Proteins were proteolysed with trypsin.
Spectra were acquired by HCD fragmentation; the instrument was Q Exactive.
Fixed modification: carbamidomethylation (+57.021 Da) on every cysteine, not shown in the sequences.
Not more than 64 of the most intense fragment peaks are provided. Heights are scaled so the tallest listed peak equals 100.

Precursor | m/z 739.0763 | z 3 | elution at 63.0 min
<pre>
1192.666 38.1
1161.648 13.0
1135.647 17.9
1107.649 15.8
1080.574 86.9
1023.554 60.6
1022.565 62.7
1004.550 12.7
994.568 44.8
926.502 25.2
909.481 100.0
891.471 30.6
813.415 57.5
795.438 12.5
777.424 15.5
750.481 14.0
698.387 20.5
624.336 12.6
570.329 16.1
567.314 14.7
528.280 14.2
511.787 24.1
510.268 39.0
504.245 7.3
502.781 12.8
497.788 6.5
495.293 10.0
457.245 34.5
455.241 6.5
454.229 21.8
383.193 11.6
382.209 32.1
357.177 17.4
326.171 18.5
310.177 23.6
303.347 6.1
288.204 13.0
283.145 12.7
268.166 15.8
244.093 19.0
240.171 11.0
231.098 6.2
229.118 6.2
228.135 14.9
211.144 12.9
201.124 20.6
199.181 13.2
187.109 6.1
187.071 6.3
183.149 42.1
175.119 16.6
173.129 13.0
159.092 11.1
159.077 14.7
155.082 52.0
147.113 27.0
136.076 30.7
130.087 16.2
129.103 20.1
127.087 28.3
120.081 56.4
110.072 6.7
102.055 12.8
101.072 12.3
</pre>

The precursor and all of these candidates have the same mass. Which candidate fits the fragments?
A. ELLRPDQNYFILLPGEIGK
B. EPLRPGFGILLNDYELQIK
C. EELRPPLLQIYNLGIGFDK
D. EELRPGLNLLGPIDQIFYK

Candidate D, EELRPGLNLLGPIDQIFYK.

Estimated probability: 0.99
Annotation: y1 147.11, y2 310.18, y3 457.25, y4 570.33, y5 698.39, y6 813.42, y7 926.50, y8 1023.55, y9 1080.57, b4 528.28, b7 795.44, b8 909.48, b8(2+) 455.24, b9 1022.57, b9(2+) 511.79, b10 1135.65, b11 1192.67, y1-H2O 129.10, y1-NH3 130.09, b4-H2O 510.27, b7-H2O 777.42, b8-H2O 891.47, b9-H2O 1004.55, b9-H2O(2+) 502.78, a1 102.06, a2 231.10, a9 994.57, a10 1107.65, internal PG-CO 127.09, internal PG 155.08, internal PI-CO 183.15, internal ID-CO 201.12, internal PI 211.14, internal LN 228.14, internal ID 229.12, internal DQ 244.09, internal PGL 268.17, internal PID 326.17, internal IDQ 357.18, internal PGLN 382.21, internal GPID 383.19, internal PIDQ 454.23, internal PGLNL 495.29, internal DQIF 504.25, internal PIDQI 567.31, imm. Q 101.07, imm. F 120.08, imm. Y 136.08